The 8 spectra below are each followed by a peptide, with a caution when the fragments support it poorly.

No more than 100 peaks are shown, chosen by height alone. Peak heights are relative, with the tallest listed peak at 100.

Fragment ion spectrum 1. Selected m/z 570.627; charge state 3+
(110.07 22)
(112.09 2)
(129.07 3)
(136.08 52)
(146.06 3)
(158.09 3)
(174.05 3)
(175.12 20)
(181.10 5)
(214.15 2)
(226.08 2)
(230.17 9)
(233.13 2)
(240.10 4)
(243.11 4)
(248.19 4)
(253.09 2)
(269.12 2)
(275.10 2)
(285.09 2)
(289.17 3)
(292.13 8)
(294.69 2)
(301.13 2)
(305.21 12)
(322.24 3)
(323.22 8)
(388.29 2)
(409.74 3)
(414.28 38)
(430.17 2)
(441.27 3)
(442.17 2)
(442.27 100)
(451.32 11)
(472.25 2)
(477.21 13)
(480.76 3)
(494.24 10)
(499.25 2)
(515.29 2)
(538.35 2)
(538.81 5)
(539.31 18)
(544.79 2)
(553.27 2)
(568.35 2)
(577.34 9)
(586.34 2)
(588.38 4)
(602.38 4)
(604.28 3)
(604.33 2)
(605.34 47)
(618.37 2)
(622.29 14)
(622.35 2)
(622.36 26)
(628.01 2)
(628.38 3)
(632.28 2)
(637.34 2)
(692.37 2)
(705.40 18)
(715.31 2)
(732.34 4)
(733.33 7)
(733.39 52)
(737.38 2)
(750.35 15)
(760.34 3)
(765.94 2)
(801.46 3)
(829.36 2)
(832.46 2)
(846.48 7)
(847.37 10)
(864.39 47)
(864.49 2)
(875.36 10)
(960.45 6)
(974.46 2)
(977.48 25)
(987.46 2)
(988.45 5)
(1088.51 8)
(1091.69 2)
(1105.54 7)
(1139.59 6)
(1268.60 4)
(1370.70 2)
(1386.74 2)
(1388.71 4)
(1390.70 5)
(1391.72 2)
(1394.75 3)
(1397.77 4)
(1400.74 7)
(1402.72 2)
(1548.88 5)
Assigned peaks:
m/z 175.12: y1+ +R
m/z 494.24: y3+ +W[+3.9949]E
m/z 622.29: y4+ +Q
m/z 750.35: y5+ +Q
m/z 864.39: y6+ +N
m/z 977.48: y7+ +I
m/z 1105.54: y8+ +Q
m/z 553.27: y8++
m/z 1268.60: y9+ +Y
m/z 442.27: b1+ +[+304.2071]-H
m/z 605.34: b2+ +Y
m/z 733.39: b3+ +Q
m/z 846.48: b4+ +I
m/z 480.76: b5++ +N
m/z 544.79: b6++ +Q
m/z 158.09: y1-NH3+
m/z 477.21: y3-NH3+
m/z 604.28: y4-H2O+
m/z 732.34: y5-H2O+
m/z 733.33: y5-NH3+
m/z 847.37: y6-NH3+
m/z 960.45: y7-NH3+
m/z 1088.51: y8-NH3+
m/z 472.25: b5-NH3++
m/z 1388.71: b8-H2O+
m/z 414.28: a1+
m/z 577.34: a2+
m/z 705.40: a3+
m/z 243.11: internal NQ
m/z 292.13: internal YQ
m/z 110.07: imm(H)
m/z 112.09: imm(R-NH3)
m/z 136.08: imm(Y)
m/z 305.21: cleaved tag
Proposed sequence: [+304.2071]-HYQINQQW[+3.9949]ER - fairly high
Theoretical neutral mass: 1708.8606 Da
Matched intensity: 70%
Bond coverage: 8 of 9
Protein match: Fibronectin (Fn1, P11276)

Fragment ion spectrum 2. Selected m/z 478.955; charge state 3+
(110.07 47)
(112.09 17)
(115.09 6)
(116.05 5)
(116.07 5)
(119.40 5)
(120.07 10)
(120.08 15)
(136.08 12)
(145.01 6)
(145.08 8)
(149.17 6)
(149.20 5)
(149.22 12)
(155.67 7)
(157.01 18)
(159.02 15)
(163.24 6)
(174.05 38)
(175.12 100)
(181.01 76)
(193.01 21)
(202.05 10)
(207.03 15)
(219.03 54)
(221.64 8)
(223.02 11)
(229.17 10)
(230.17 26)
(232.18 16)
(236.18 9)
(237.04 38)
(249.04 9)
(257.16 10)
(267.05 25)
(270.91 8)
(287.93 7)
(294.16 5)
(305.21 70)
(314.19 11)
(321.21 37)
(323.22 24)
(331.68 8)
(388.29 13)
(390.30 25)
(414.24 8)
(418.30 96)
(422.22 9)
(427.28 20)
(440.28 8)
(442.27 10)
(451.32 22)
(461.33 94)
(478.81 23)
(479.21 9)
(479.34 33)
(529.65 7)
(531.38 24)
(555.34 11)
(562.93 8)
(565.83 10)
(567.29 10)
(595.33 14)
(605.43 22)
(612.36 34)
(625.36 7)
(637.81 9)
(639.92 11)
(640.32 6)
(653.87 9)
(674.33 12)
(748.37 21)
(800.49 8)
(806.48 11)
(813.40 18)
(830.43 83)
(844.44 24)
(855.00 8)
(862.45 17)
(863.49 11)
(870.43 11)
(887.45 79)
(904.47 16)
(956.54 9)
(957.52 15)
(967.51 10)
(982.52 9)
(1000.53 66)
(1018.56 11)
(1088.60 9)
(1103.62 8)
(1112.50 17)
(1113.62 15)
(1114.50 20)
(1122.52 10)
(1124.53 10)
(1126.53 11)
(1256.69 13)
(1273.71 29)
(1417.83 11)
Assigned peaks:
m/z 175.12: y1+ +R
m/z 904.47: y7+
m/z 418.30: b1+ +[+304.2071]-L
m/z 531.38: b2+ +I
m/z 806.48: b4+ +GW[+31.9898]
m/z 863.49: b5+ +G
m/z 314.19: y2-NH3+
m/z 427.28: y3-NH3+
m/z 555.34: y4-NH3+
m/z 612.36: y5-NH3+
m/z 830.43: y6-NH3+
m/z 887.45: y7-NH3+
m/z 1000.53: y8-NH3+
m/z 390.30: a1+
m/z 112.09: imm(R-NH3)
m/z 305.21: cleaved tag
Proposed sequence: [+304.2071]-LIGW[+31.9898]GQIRR - fairly high
Theoretical neutral mass: 1433.8428 Da
Matched intensity: 34%
Bond coverage: 5 of 8

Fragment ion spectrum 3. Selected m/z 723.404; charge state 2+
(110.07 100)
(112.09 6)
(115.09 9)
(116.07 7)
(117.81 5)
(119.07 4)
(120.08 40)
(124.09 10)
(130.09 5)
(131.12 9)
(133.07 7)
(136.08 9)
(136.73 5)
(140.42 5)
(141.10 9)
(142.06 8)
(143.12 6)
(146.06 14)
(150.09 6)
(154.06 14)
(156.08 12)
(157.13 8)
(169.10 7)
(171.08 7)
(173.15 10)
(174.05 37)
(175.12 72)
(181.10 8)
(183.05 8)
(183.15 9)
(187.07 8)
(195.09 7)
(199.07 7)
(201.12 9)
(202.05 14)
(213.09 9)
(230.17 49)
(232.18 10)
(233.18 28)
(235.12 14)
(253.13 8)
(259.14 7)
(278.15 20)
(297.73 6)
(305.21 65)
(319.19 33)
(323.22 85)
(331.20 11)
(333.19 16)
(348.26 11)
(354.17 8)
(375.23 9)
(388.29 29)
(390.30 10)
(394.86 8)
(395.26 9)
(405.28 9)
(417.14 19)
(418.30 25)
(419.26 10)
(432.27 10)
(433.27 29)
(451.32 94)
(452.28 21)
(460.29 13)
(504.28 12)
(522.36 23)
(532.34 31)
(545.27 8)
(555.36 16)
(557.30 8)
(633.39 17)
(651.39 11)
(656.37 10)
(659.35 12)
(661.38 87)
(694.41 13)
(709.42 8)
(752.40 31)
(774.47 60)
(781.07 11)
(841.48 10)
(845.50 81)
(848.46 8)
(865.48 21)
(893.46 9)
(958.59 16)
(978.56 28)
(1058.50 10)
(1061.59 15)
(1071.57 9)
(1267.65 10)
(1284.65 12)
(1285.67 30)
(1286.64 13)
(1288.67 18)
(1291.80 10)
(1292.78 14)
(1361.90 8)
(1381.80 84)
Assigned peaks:
m/z 175.12: y1+ +R
m/z 375.23: y3+ +VT
m/z 504.28: y4+ +E
m/z 752.40: y6+ +FT
m/z 865.48: y7+ +L
m/z 978.56: y8+ +L
m/z 694.41: b3+ +[+304.2071]-M[+31.9898]LL
m/z 841.48: b4+ +F
m/z 1071.57: b6+ +TE
m/z 259.14: y2-NH3+
m/z 848.46: y7-NH3+
m/z 112.09: imm(R-NH3)
m/z 120.08: imm(F)
m/z 305.21: cleaved tag
Proposed sequence: [+304.2071]-M[+31.9898]LLFTEVTR - low

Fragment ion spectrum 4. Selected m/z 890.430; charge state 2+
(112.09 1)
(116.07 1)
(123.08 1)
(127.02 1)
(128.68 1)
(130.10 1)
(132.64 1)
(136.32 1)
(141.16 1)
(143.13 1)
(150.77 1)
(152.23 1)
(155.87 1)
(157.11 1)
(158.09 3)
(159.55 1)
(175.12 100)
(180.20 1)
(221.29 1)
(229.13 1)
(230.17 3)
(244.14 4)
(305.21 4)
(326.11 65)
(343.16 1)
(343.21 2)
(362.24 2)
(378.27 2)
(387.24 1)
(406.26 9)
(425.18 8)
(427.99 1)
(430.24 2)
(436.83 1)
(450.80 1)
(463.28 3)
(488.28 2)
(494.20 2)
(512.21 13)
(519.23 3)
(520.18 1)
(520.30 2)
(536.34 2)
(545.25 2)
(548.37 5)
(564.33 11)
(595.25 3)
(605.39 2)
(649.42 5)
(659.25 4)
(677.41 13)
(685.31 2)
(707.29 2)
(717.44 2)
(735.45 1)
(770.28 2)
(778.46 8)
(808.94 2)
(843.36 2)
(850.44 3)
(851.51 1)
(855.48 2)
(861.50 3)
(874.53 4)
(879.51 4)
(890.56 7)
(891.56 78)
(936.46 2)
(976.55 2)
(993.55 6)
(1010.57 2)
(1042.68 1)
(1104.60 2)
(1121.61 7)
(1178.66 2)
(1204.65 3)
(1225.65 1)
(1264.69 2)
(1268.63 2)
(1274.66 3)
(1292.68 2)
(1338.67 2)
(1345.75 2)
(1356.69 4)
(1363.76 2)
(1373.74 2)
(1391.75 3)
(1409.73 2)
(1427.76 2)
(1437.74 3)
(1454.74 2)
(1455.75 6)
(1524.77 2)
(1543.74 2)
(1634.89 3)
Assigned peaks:
m/z 175.12: y1+ +R
m/z 326.11: y2+ +C[+47.9847]
m/z 425.18: y3+ +V
m/z 512.21: y4+ +S
m/z 659.25: y5+ +M[+15.9949]
m/z 406.26: b1+ +[+304.2071]-T
m/z 463.28: b2+ +G
m/z 564.33: b3+ +T
m/z 677.41: b4+ +L
m/z 778.46: b5+ +T
m/z 879.51: b6+ +T
m/z 993.55: b7+ +N
m/z 1121.61: b8+ +Q
m/z 1268.63: b9+ +M[+15.9949]
m/z 1454.74: b11+ +SV
m/z 157.11: y1-H2O+
m/z 158.09: y1-NH3+
m/z 494.20: y4-H2O+
m/z 595.25: y5-CH4SO+
m/z 770.28: y6-NH3+
m/z 861.50: b6-H2O+
m/z 1204.65: b9-CH4SO+
m/z 378.27: a1+
m/z 536.34: a3+
m/z 649.42: a4+
m/z 851.51: a6+
m/z 112.09: imm(R-NH3)
m/z 305.21: cleaved tag
Proposed sequence: [+304.2071]-TGTLTTNQM[+15.9949]SVC[+47.9847]R - low

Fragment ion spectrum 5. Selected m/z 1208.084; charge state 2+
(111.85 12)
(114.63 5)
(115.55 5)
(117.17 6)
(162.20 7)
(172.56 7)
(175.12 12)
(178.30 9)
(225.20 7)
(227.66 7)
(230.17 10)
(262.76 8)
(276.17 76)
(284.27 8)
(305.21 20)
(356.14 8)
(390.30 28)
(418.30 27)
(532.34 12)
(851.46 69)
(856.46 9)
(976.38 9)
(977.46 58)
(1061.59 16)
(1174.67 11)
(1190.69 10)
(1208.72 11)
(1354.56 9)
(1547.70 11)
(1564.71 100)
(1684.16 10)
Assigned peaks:
m/z 175.12: y1+ +R
m/z 276.17: y2+ +T
m/z 977.46: y9+
m/z 1354.56: y12+ +IC[+45.9877]D
m/z 1564.71: y14+ +PL
m/z 418.30: b1+ +[+304.2071]-I
m/z 532.34: b3+ +GG
m/z 851.46: b6+ +FGD
m/z 1061.59: b8+ +PL
m/z 1174.67: b9+ +I
m/z 1547.70: y14-NH3+
m/z 390.30: a1+
m/z 305.21: cleaved tag
Proposed sequence: [+304.2071]-IGGFGDPLIC[+45.9877]DNQVSTGDTR - fairly high
Protein match: Agrin (Agrn, M0QWP1)

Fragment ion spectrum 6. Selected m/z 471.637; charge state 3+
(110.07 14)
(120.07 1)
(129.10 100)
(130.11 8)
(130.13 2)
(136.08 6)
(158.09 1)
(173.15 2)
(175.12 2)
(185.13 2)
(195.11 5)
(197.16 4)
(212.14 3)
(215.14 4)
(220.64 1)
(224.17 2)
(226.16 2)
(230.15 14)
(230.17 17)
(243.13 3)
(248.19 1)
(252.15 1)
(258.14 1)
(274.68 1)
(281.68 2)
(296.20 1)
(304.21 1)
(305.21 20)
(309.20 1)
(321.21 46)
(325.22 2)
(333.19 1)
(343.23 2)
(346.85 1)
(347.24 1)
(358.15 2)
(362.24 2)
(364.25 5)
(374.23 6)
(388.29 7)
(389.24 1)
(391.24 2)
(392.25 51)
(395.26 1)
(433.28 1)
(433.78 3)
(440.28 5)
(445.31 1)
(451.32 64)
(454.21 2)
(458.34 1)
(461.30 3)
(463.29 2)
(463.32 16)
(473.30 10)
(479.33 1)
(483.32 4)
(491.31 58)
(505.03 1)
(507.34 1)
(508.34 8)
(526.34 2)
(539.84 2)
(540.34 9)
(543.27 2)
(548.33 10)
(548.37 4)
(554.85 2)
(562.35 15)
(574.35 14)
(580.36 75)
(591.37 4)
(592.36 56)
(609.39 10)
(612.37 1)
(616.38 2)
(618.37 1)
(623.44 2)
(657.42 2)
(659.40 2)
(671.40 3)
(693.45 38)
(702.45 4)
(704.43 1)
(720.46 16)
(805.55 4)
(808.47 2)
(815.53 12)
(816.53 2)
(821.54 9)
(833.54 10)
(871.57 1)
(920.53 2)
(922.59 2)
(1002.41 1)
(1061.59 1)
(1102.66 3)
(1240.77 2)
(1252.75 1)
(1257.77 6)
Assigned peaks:
m/z 451.32: y1+ +K[+304.2071]
m/z 226.16: y1++
m/z 580.36: y2+ +E
m/z 693.45: y3+ +L
m/z 392.25: b1+ +[+304.2071]-S
m/z 491.31: b2+ +V
m/z 562.35: b3+ +A
m/z 281.68: y2-H2O++
m/z 473.30: b2-H2O+
m/z 364.25: a1+
m/z 463.32: a2+
m/z 215.14: internal LE-CO
m/z 243.13: internal LE
m/z 305.21: cleaved tag
Proposed sequence: [+304.2071]-SVARLEK[+304.2071] with an M+2 precursor - high
Theoretical neutral mass: 1409.8851 Da
Matched intensity: 42%
Bond coverage: 6 of 6

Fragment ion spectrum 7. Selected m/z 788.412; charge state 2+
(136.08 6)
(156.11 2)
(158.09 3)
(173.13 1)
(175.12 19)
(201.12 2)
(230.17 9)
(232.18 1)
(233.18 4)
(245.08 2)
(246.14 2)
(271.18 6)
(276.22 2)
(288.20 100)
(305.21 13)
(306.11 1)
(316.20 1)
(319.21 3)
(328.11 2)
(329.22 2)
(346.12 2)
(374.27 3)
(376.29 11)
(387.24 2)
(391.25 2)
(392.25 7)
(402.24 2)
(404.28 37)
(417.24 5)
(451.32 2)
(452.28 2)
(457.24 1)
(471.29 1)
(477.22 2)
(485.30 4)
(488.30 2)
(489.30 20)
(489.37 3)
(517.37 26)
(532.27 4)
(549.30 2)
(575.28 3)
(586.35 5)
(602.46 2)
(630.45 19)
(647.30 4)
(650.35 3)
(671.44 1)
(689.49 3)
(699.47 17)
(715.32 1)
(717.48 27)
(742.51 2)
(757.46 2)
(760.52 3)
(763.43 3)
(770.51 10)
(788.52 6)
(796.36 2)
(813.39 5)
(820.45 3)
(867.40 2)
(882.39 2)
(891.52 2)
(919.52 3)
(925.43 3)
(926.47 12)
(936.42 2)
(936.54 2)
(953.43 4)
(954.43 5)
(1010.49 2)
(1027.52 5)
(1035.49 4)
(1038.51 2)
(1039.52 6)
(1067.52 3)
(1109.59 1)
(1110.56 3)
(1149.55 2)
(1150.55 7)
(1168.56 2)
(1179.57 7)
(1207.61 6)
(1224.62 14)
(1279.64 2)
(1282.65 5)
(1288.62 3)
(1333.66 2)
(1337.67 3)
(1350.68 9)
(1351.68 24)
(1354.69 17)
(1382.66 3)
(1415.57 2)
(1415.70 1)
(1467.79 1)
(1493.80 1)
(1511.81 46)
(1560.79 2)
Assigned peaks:
m/z 175.12: y1+ +R
m/z 288.20: y2+ +I
m/z 813.39: y6+
m/z 926.47: y7+ +L
m/z 1027.52: y8+ +T
m/z 549.30: b2+ +[+304.2071]-PM[+15.9949]
m/z 650.35: b3+ +T
m/z 763.43: b4+ +L
m/z 820.45: b5+ +G
m/z 1288.62: b8+ +YW[+3.9949]D
m/z 158.09: y1-NH3+
m/z 271.18: y2-NH3+
m/z 796.36: y6-NH3+
m/z 1010.49: y8-NH3+
m/z 1110.56: y9-CH4SO+
m/z 485.30: b2-CH4SO+
m/z 586.35: b3-CH4SO+
m/z 919.52: b6-CH4SO+
m/z 1109.59: b7-CH4SO+
m/z 1224.62: b8-CH4SO+
m/z 374.27: a1+
m/z 136.08: imm(Y)
m/z 305.21: cleaved tag
Proposed sequence: [+304.2071]-PM[+15.9949]TLGYW[+3.9949]DIR - medium; or [+304.2071]-P[+15.9949]MTLGYW[+3.9949]DIR - very low
Localization is not certain.

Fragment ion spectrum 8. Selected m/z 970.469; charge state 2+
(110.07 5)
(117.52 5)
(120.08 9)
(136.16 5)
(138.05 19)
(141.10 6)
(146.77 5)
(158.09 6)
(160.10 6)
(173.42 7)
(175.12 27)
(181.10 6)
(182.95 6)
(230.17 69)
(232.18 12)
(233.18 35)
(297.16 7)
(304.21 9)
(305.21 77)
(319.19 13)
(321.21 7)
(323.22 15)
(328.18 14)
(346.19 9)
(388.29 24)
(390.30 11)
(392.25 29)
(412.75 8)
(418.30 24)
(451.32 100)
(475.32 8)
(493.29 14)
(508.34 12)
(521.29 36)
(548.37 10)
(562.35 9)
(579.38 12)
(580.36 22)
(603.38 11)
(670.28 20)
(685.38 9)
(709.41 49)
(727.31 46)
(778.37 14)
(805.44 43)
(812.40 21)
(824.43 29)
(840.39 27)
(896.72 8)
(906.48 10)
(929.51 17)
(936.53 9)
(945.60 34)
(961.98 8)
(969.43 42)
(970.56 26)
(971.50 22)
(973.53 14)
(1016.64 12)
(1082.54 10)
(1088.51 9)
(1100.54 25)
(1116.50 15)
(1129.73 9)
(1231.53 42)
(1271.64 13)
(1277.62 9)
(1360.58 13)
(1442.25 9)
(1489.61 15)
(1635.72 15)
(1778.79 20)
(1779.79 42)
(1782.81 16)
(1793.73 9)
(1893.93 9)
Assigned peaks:
m/z 451.32: y1+ +K[+304.2071]
m/z 580.36: y2+ +E
m/z 709.41: y3+ +E
m/z 824.43: y4+ +D
m/z 1100.54: y6+ +EF
m/z 392.25: b1+ +[+304.2071]-S
m/z 521.29: b2+ +E
m/z 670.28: b3+ +C[+45.9877]
m/z 727.31: b4+ +G
m/z 840.39: b5+ +I
m/z 1116.50: b7+ +EF
m/z 1231.53: b8+ +D
m/z 1489.61: b10+ +EE
m/z 562.35: y2-H2O+
m/z 1082.54: y6-H2O+
m/z 493.29: a2+
m/z 812.40: a5+
m/z 1088.51: a7+
m/z 120.08: imm(F)
m/z 305.21: cleaved tag
Proposed sequence: [+304.2071]-SEC[+45.9877]GIEFDEEK[+304.2071] - fairly high
Protein match: Dolichyl-diphosphooligosaccharide--protein glycosyltransferase 48 kDa subunit (Ddost, O54734)

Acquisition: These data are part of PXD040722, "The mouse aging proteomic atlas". Sample origin: Mus musculus. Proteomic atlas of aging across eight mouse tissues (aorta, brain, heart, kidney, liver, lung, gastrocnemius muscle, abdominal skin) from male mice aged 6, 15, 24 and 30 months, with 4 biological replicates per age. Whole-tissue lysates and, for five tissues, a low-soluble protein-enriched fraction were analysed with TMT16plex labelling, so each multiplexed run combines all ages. Cleaved with trypsin. Measured on Orbitrap Fusion Lumos.